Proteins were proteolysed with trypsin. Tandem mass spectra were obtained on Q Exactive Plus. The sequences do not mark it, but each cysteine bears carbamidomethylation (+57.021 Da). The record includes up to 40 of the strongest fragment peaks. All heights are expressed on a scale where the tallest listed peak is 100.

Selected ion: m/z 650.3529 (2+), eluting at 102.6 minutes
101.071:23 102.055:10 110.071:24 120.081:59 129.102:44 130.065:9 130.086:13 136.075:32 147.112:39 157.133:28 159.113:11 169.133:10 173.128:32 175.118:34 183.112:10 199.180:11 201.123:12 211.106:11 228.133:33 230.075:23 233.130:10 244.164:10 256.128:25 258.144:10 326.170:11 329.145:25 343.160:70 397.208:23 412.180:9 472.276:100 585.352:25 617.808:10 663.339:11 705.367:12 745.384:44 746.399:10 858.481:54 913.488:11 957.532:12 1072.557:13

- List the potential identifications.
  #1 INDVICLPVEK - 99%

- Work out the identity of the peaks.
  472.276 is y4, 343.160 is b3, 858.481 is y7, 745.384 is y6, 129.102 is y1-H2O, 147.112 is y1, 228.133 is b2, 585.352 is y5, 329.145 is NDV internal, 230.075 is ND internal, 1072.557 is y9, 130.086 is y1-NH3, 957.532 is y8, 211.106 is b2-NH3, 326.170 is PVE internal, 102.055 is E immonium, 258.144 is y2-H2O